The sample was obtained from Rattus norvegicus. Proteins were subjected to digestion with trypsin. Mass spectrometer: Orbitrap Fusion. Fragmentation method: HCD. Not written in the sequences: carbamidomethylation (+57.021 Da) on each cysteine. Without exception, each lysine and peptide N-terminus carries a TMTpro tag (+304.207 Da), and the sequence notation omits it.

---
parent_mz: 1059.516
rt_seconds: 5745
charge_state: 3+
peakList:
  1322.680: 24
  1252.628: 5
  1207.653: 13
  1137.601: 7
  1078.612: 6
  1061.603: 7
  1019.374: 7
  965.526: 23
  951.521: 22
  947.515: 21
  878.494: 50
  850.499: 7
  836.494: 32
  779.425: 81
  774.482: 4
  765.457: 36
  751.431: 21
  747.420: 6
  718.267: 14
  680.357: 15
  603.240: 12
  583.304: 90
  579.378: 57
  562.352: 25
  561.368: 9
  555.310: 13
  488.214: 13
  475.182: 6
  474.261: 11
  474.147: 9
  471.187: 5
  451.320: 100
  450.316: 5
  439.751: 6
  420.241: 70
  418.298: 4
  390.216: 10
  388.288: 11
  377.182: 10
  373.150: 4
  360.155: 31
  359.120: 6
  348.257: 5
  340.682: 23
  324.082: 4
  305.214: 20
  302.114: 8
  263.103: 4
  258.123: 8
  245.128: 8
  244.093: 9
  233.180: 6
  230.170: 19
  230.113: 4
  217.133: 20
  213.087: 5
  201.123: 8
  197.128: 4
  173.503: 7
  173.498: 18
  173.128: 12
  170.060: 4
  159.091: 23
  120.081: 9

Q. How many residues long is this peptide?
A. It contains 21 residues.

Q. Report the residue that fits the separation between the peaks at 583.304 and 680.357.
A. The peaks are 97.053 apart, matching proline (P) with residue mass 97.053.

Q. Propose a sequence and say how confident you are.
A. DYPVVSIEDPFDQDDWDAWQK (prob. 0.99)

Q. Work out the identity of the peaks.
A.
- y1, 451.320
- y2, 579.378
- y3, 765.457
- y4, 836.494
- y5, 951.521
- y6, 1137.601
- y7, 1252.628
- b1, 420.241
- b2, 583.304
- b3, 680.357
- b4, 779.425
- b5, 878.494
- b6, 965.526
- b7, 1078.612
- b8, 1207.653
- b9, 1322.680
- y2-H2O, 561.368
- y2-NH3, 562.352
- b6-H2O, 947.515
- a2, 555.310
- a4, 751.431
- a5, 850.499
- int(SI-CO), 173.128
- int(PV), 197.128
- int(SI), 201.123
- int(DP), 213.087
- int(PF-CO), 217.133
- int(DQ), 244.093
- int(PF), 245.128
- int(AW), 258.123
- int(FD), 263.103
- int(DW), 302.114
- int(DQD), 359.120
- int(DPF), 360.155
- int(WDA), 373.150
- int(DQDD), 474.147
- int(DPFD), 475.182
- int(PFDQ), 488.214
- int(PFDQD), 603.240
- int(PFDQDD), 718.267
- F immonium, 120.081
- W immonium, 159.091
- cleaved tag, 305.214

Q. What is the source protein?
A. Alpha-enolase (Eno1, P04764), residues 286 to 306 (shared; other genes: 2).

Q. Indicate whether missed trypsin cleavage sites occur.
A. None present.

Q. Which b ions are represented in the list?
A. b1, b2, b3, b4, b5, b6, b7, b8 and b9.